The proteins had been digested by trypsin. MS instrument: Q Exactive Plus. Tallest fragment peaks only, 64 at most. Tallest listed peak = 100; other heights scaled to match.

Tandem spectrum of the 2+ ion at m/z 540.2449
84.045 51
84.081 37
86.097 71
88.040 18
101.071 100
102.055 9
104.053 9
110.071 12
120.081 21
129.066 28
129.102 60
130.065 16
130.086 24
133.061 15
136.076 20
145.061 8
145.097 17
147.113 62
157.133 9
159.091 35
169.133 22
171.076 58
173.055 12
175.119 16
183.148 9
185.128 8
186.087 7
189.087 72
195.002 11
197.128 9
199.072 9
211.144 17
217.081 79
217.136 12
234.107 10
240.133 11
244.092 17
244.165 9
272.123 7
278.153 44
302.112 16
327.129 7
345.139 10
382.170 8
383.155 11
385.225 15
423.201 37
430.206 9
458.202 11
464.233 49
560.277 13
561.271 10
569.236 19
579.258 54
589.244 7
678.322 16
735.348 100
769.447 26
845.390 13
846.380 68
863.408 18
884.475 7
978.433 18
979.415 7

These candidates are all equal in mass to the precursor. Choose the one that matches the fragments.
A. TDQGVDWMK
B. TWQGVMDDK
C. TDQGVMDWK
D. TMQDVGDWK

A, i.e. TDQGVDWMK. Matched b and y ions per candidate: 10 for A, 2 for B, 8 for C and 2 for D.

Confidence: very strong, 99%
Marked peaks: imm. Q-NH3 = 84.045 | imm. K-NH3 = 84.081 | imm. D = 88.040 | imm. Q = 101.071 | imm. M = 104.053 | y1-H2O+ = 129.102 | y1-NH3+ = 130.086 | y1+ = 147.113 | imm. W = 159.091 | internal QG = 186.087 | a2+ = 189.087 | b2-H2O+ = 199.072 | b2+ = 217.081 | internal DQ = 244.092 | internal GVD = 272.123 | y2+ = 278.153 | internal DW = 302.112 | b3-H2O+ = 327.129 | b3+ = 345.139 | y7-H2O++ = 423.201 | internal GVDW = 458.202 | y3+ = 464.233 | y4+ = 579.258 | y5+ = 678.322 | y6+ = 735.348 | y7-H2O+ = 845.390 | y7-NH3+ = 846.380 | y7+ = 863.408 | y8+ = 978.433